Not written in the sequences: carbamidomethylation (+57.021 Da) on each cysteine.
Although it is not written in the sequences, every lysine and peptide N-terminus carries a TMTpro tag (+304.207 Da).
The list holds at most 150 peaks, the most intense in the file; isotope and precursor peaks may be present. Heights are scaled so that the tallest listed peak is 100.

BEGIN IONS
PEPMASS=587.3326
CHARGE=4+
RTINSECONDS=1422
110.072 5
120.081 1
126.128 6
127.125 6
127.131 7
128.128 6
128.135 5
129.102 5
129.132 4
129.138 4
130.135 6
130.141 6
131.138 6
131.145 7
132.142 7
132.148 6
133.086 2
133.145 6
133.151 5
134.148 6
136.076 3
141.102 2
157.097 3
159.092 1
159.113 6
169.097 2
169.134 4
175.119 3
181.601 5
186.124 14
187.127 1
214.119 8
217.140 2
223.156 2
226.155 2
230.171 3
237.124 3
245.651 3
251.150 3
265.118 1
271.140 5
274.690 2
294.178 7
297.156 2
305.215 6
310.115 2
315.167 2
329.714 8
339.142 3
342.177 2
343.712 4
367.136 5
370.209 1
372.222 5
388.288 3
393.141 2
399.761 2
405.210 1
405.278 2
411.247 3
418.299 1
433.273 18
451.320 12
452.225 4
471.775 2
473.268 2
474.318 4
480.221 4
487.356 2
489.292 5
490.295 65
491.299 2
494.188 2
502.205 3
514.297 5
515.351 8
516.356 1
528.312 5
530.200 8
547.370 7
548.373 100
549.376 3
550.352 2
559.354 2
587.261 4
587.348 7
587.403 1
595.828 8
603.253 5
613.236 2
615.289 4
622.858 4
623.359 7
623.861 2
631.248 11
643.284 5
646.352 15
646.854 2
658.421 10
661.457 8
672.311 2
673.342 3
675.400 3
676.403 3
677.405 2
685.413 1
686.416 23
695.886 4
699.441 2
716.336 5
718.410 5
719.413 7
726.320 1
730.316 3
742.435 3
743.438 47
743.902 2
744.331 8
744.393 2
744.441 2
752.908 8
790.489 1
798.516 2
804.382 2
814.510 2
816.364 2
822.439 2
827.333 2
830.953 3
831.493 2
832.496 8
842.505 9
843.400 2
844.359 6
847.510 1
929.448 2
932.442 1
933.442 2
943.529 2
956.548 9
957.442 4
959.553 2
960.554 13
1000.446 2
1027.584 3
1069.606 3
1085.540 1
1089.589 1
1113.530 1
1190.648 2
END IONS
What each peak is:
y1: 451.320
y2: 548.373
y2^2: 274.690
y3: 661.457
y4: 798.516
y4^2: 399.761
y7: 1027.584
y7^2: 514.297
y8: 1190.648
y8^2: 595.828
y9^2: 646.352
y10^2: 695.886
y11^2: 752.908
y13^2: 830.953
b1: 433.273
b2: 490.295
b4: 686.416
b5: 743.438
b6: 842.505
b7: 956.548
y11-18^2: 743.902
y11-17^2: 744.393
y13-17^2: 822.439
b2-17: 473.268
a1: 405.278
a3: 559.354
a4: 658.421
a6: 814.510
VG-28 internal: 129.102
VG internal: 157.097
VN-28 internal: 186.124
VN internal: 214.119
HI-28 internal: 223.156
TY-28 internal: 237.124
HI internal: 251.150
TY internal: 265.118
GVN internal: 271.140
NVT-18 internal: 297.156
GDH internal: 310.115
NVT internal: 315.167
GGDH internal: 367.136
VGVN internal: 370.209
YGGD internal: 393.141
immonium H: 110.072
immonium Y: 136.076
whole tag: 305.215
tag reporter: 126.128
tag reporter: 127.125
tag reporter: 127.131
tag reporter: 128.128
tag reporter: 128.135
tag reporter: 129.132
tag reporter: 129.138
tag reporter: 130.135
tag reporter: 130.141
tag reporter: 131.138
tag reporter: 131.145
tag reporter: 132.142
tag reporter: 132.148
tag reporter: 133.145
tag reporter: 133.151
tag reporter: 134.148
VN-28 internal 13C: 187.127
b2 13C: 491.299
y2 13C: 549.376
y9^2 13C: 646.854
Peptide call: QGPVGVNVTYGGDHIPK 99%
Mods: only the fixed ones
Calculated mass: 2345.2989 Da
Matched intensity: 65%
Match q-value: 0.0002
From protein: Filamin-A (Flna, Q8BTM8)
Position in protein: 942-958
Measured neutral mass: 2345.301 Da
Residues the ladder does not order: P3-V4, G11-D13

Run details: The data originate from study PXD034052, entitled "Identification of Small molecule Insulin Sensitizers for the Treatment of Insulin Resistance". Organism: Mus musculus. Experimental condition: multiplex: pooled TMTpro-16plex channels of mixed experimental conditions. Digestion of the proteins employed trypsin. Acquisition: HCD on Orbitrap Eclipse.